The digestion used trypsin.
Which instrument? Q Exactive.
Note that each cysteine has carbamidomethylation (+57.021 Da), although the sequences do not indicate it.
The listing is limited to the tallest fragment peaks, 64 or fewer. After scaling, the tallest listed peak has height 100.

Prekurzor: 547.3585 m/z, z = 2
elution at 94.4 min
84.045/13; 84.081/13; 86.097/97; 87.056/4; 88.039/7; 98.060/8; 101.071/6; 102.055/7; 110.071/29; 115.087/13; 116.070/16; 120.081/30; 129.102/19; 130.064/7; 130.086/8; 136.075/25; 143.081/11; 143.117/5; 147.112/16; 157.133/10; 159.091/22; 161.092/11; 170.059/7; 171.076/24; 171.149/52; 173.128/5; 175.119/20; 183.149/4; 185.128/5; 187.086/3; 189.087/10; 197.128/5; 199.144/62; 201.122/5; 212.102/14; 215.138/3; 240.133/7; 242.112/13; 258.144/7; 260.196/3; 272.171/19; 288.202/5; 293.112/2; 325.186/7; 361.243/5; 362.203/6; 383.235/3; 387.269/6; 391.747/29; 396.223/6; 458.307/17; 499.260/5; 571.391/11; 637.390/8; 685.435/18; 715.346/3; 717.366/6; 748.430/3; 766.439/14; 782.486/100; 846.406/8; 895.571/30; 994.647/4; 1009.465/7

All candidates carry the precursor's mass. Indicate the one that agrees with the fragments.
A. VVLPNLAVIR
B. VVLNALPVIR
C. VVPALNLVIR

Choice A (VVLPNLAVIR).

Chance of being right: 0.99
Interpreted peaks:
86.10 imm(L/I)
87.06 imm(N)
157.13 internal LA-CO
171.15 a2
175.12 y1
185.13 internal LA
199.14 b2
212.10 internal PN
288.20 y2
325.19 internal LPN
383.24 y7-NH3²⁺
387.27 y3
391.75 y7²⁺
396.22 internal PNLA
458.31 y4
571.39 y5
685.44 y6
782.49 y7
895.57 y8
994.65 y9